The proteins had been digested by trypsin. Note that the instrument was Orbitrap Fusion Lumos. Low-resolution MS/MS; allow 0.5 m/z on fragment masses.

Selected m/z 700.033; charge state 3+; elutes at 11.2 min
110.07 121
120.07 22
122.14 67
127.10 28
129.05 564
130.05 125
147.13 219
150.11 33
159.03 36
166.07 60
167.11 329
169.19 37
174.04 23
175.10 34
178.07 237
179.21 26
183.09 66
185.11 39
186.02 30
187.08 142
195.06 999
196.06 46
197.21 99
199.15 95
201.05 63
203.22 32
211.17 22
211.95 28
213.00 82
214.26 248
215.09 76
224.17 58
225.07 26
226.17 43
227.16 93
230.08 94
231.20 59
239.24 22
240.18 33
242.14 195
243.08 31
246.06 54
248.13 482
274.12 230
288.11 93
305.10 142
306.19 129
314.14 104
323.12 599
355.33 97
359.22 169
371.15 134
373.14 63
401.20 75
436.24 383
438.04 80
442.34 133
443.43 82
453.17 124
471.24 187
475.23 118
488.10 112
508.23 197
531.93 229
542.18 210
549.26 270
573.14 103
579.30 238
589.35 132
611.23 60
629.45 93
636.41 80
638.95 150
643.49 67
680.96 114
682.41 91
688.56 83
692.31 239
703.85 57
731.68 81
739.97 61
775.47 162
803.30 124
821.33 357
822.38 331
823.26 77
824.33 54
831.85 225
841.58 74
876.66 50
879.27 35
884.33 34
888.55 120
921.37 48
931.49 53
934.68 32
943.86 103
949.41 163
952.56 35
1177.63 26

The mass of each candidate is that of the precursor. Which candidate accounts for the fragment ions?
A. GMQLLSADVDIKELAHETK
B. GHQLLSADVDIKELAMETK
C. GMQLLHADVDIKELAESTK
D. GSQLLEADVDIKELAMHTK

Option: B; peptide: GHQLLSADVDIKELAMETK. Per candidate, the matched b and y ions number 3 for A, 25 for B, 3 for C and 2 for D.

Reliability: almost certain, 99%
Peaks accounted for: 147.13 [y1]; 248.13 [y2]; 508.23 [y4]; 579.30 [y5]; 692.31 [y6]; 821.33 [y7]; 949.41 [y8]; 475.23 [y8++]; 531.93 [y9++]; 1177.63 [y10]; 589.35 [y10++]; 638.95 [y11++]; 775.47 [y14++]; 831.85 [y15++]; 888.55 [y16++]; 952.56 [y17++]; 195.06 [b2]; 323.12 [b3]; 436.24 [b4]; 549.26 [b5]; 636.41 [b6]; 921.37 [b9]; 703.85 [b13++]; 129.05 [y1-H2O]; 230.08 [y2-H2O]; 931.49 [y8-H2O]; 305.10 [b3-H2O]; 167.11 [a2]; 110.07 [immonium H]